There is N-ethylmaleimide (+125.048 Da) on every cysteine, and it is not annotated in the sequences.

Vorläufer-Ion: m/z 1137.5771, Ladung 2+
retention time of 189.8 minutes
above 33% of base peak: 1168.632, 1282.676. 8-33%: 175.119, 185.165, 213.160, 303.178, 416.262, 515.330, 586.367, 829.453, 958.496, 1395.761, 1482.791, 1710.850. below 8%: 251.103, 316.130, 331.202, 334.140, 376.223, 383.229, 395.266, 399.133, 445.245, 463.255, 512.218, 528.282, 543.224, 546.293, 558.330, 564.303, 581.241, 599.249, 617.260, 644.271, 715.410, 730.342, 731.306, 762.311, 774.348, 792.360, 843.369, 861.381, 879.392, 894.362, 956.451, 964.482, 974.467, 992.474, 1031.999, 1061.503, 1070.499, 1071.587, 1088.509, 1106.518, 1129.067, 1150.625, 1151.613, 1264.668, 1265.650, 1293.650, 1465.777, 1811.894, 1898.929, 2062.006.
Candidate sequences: {"LVYSTCSLNPIENEAVLQR": "confident"}
Theoretical neutral mass: 2273.1362 Da; Precursor mass error: +1.5 ppm; Bonds covered: 17 of 18; Protein: tRNA (cytosine(34)-C(5))-methyltransferase (Nsun2, Q9W4M9); Residues: 318-336; Organism: Drosophila melanogaster; Neutral mass: 2273.140 Da
Peak assignments: 1168.632 (y10) | 1282.676 (y11) | 416.262 (y3) | 958.496 (y8) | 829.453 (y7) | 1482.791 (y13) | 213.160 (b2) | 1710.850 (y14) | 303.178 (y2) | 1395.761 (y12) | 175.119 (y1) | 586.367 (y5) | 515.330 (y4) | 185.165 (a2) | 1811.894 (y15) | 1898.929 (y16) | 1106.518 (b9) | 376.223 (b3) | 1151.613 (y10-NH3) | 715.410 (y6) | 546.293 (b5-H2O) | 1071.587 (y9) | 1265.650 (y11-NH3) | 992.474 (b8) | 861.381 (b7-H2O) | 2062.006 (y17) | 1150.625 (y10-H2O) | 974.467 (b8-H2O) | 445.245 (b4-H2O) | 463.255 (b4) | 1088.509 (b9-H2O) | 1264.668 (y11-H2O) | 251.103 (internal YS) | 774.348 (b6-H2O) | 564.303 (b5) | 1129.067 (precursor-NH3++) | 964.482 (a8) | 543.224 (internal CSLN) | 792.360 (b6) | 879.392 (b7) | 1465.777 (y13-NH3)

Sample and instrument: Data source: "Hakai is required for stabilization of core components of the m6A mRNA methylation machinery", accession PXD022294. The material is from Drosophila melanogaster. Experimental condition: strain: S2R+; material: cells; genotype: control knockdown (lacZ dsRNA). The digest was prepared with trypsin. Mass spectrometer: Q Exactive Plus. Fragmentation method: HCD.